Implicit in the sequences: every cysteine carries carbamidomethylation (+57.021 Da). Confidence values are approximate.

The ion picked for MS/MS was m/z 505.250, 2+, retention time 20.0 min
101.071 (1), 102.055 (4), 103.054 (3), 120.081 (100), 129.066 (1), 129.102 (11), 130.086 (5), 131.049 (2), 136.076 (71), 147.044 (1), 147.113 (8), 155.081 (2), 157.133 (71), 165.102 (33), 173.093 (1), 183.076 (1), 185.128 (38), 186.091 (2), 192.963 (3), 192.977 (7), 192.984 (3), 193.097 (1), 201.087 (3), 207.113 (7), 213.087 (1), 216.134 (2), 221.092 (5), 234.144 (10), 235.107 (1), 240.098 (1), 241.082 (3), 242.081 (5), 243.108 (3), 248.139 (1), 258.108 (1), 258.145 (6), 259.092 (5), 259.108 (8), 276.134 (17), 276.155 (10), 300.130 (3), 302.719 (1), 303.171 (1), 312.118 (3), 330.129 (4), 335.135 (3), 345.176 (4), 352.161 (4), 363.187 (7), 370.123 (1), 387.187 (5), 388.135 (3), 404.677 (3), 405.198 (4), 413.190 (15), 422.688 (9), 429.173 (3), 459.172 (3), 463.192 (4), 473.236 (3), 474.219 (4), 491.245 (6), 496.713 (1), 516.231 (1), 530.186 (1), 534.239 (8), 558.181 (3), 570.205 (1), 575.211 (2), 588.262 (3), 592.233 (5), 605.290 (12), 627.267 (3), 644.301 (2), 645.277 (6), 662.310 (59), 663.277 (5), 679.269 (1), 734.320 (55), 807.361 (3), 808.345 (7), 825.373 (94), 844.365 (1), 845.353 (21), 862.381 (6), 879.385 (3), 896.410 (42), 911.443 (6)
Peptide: LAYGNQESK (99%)
Modifications: none | Formula: C43H68N12O16 | Monoisotopic mass: 1008.4876 Da | Matched intensity: 58% | Bonds covered: 8 of 8 | Precursor neutral mass: 1008.485 Da | Residues the ladder does not order: none
Annotated peaks: 825.373 [y7] | 136.076 [imm(Y)] | 157.133 [a2] | 662.310 [y6] | 896.410 [y8] | 185.128 [b2] | 413.190 [y7^2] | 605.290 [y5] | 129.102 [y1-18] | 234.144 [y2] | 147.113 [y1] | 363.187 [y3] | 808.345 [y7-17] | 207.113 [internal AY-28] | 491.245 [y4] | 645.277 [y6-17] | 130.086 [y1-17] | 221.092 [internal YG] | 102.055 [imm(E)] | 463.192 [internal YGNQ] | 345.176 [y3-18] | 474.219 [y4-17] | 335.135 [internal YGN] | 300.130 [internal GNQ] | 879.385 [y8-17] | 243.108 [internal NQ] | 588.262 [y5-17] | 404.677 [y7-17^2] | 429.173 [internal GNQE] | 807.361 [y7-18] | 473.236 [y4-18] | 216.134 [y2-18] | 644.301 [y6-18] | 235.107 [internal AY] | 258.108 [internal QE] | 101.071 [imm(Q)] | 240.098 [internal QE-18] | 193.097 [internal YG-28]

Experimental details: The sample originates from Homo sapiens. Recorded for this sample: material: saliva; clinical group: healthy; fraction: 8. Precursors were fragmented using HCD.